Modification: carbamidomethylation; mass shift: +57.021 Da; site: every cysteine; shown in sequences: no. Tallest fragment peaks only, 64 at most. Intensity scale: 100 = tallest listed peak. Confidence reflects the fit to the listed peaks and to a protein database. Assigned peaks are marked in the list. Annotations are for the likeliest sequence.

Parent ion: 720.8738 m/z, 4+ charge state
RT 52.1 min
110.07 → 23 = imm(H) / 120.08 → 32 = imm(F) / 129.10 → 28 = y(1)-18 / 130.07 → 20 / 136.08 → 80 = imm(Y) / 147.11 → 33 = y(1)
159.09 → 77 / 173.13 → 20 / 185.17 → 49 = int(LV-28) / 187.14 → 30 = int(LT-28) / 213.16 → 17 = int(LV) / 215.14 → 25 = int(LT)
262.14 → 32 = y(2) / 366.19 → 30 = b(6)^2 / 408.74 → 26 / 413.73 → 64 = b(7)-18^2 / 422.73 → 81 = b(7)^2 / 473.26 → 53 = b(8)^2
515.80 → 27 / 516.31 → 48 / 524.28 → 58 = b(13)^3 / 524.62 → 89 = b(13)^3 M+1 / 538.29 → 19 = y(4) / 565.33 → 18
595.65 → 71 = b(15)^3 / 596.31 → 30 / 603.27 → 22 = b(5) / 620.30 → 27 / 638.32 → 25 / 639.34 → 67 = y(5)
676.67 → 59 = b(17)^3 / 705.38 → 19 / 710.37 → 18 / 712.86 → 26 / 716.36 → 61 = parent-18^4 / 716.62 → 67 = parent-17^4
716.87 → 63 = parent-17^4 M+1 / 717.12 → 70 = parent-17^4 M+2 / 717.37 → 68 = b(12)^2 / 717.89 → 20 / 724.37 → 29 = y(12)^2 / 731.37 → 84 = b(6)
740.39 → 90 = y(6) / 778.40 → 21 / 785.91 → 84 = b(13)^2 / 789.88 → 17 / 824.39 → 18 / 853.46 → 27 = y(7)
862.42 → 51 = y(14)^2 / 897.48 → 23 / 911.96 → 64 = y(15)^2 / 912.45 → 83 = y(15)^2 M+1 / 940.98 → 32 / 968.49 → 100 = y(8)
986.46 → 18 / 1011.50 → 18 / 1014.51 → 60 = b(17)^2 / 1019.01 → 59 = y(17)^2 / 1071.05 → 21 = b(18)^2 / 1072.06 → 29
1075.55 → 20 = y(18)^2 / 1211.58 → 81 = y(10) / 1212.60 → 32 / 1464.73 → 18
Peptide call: TDRETKLTLVFEHVDQDLTTYLDK (prob. 0.99)
Calculated mass: 2879.4553 Da; Precursor mass error: +3.8 ppm; Cleavages seen: 17 of 23; Protein match: Cyclin-dependent kinase 6 (CDK6, Q00534); Neutral mass: 2879.466 Da; Residues whose order the peaks leave open: T1-T5, F11-E12, Y21-L22

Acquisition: The biological source of the sample is Homo sapiens. Proteins were digested with trypsin. Ion dissociation was performed by HCD.